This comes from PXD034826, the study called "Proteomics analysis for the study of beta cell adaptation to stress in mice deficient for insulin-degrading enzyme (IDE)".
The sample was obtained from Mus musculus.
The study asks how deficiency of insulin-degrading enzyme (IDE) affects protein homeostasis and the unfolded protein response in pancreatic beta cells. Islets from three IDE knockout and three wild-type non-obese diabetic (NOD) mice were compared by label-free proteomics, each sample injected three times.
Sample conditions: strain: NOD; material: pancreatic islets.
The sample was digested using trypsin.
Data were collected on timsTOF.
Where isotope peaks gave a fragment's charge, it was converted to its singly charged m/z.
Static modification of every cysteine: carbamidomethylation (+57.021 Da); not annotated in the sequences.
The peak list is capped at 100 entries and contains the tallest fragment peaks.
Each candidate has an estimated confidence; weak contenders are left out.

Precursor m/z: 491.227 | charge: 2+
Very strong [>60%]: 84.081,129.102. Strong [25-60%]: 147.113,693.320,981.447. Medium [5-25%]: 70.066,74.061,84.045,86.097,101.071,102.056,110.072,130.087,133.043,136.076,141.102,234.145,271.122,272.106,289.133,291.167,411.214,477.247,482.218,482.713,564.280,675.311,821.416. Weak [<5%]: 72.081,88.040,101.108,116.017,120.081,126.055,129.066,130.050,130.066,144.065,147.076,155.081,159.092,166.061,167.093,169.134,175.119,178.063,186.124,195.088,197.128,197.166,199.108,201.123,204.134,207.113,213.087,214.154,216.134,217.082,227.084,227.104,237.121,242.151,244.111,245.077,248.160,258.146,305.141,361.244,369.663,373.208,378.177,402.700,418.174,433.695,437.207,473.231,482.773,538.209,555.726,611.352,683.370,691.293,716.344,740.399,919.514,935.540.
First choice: CKESWGSK (prob. 99%)
Modifications: only the fixed ones
Molecular formula: C41H64N12O14S
Bonds covered: 7 of 7
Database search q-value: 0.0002
Protein: Chymotrypsinogen B (Ctrb1, Q9CR35)
Protein positions: 186-193
Measured neutral mass: 980.439 Da
Identified fragments: 129.102 [y1-H2O], 84.081 [K-NH3 immonium], 981.447 [precursor], 693.320 [y6], 147.113 [y1], 84.045 [E-H2O immonium], 130.087 [y1-NH3], 133.043 [a1], 291.167 [y3], 102.056 [E immonium], 564.280 [y5], 482.713 [precursor-NH3 2+], 272.106 [b2-NH3], 271.122 [b2-H2O], 234.145 [y2], 482.218 [precursor-H2O 2+], 675.311 [y6-H2O], 289.133 [b2], 477.247 [y4], 411.214 [y7 2+], 821.416 [y7], 216.134 [y2-H2O], 418.174 [b3], 101.108 [K immonium], 159.092 [W immonium], 402.700 [y7-NH3 2+], 691.293 [b5]